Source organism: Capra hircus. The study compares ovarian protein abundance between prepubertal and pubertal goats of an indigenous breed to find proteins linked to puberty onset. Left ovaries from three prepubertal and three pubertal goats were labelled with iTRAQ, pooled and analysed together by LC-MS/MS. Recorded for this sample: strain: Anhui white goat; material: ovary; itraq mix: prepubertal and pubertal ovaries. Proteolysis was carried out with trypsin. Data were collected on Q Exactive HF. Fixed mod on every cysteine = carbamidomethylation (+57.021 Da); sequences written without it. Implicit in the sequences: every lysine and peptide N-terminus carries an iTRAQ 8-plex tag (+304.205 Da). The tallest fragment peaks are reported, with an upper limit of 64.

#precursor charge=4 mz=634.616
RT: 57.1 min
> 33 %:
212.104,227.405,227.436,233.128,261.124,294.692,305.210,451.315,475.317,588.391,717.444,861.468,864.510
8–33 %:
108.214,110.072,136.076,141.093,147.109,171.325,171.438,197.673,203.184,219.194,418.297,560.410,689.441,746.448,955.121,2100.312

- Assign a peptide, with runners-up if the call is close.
  LGLEFPNLPYLIDGTHK
P(correct): 0.99
Other contenders: none

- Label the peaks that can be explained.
  immonium H (110.072), immonium Y (136.076), internal PN (212.104), internal PY-CO (233.128), internal PY (261.124), y2²⁺ (294.692), whole tag (305.210), b1 (418.297), y1 (451.315), b2 (475.317), a3 (560.410), b4 (717.444), y4 (746.448), y5 (861.468), b5 (864.510)